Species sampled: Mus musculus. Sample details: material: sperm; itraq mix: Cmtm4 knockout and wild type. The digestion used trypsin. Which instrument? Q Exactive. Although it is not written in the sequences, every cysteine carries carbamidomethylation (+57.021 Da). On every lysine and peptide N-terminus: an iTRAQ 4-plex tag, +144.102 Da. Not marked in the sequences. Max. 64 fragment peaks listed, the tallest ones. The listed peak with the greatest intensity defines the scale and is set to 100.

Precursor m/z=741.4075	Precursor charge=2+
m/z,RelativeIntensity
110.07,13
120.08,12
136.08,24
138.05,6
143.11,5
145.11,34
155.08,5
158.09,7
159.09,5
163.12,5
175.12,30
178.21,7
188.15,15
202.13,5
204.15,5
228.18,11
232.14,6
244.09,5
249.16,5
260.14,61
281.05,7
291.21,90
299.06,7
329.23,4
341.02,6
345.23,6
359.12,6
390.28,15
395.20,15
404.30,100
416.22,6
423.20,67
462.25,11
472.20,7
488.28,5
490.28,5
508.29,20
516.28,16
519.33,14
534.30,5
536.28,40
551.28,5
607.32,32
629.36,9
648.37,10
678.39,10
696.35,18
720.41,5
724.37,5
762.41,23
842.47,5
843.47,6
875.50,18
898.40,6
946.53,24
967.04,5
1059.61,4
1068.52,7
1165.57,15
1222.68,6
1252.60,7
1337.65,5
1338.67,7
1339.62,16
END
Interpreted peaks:
404.30  y2
291.21  y1
423.20  b2
260.14  b1
536.28  b3
145.11  whole tag
607.32  b4
136.08  immonium Y
946.53  y7
762.41  y5
508.29  a3
875.50  y6
395.20  a2
519.33  y3
648.37  y4
472.20  int LNED
359.12  int NED
232.14  a1
1222.68  y9
244.09  int NE
720.41  b5
1059.61  y8
Top candidate: DYIALNEDLK [fair, 70%]; or DYLALNEDLK [speculative, 30%]
These differ only by I and L, which have the same mass.